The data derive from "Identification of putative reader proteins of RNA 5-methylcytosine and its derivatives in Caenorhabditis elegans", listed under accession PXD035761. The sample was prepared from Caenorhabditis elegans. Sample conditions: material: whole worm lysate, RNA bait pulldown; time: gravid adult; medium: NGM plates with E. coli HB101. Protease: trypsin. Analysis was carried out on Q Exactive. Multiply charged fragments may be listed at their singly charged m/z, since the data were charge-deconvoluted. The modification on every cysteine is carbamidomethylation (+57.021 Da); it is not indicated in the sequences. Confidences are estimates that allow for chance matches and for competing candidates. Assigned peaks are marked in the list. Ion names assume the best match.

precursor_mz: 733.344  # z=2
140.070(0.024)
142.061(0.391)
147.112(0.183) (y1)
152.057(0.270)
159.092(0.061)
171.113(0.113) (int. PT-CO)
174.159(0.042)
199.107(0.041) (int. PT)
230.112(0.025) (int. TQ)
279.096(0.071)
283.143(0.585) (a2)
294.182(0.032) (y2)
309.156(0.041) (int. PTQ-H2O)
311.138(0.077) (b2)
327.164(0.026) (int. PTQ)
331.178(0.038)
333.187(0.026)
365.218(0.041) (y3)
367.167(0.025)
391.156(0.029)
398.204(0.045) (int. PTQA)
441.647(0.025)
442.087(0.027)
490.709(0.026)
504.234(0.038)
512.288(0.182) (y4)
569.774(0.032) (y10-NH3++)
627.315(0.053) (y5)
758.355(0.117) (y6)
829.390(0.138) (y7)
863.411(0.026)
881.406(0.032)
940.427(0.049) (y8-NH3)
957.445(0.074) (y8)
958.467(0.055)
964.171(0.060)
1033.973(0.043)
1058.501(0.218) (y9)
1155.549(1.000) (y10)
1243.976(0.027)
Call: YFPTQAMN(deam)FAFK
Chance of being right: 0.99
Alternatives: none
Mods: deamidation on N8
Share of listed intensity explained: 70%
Bonds covered: 10 of 11
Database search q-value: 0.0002
Order not fixed by the main ion series: Y1-F2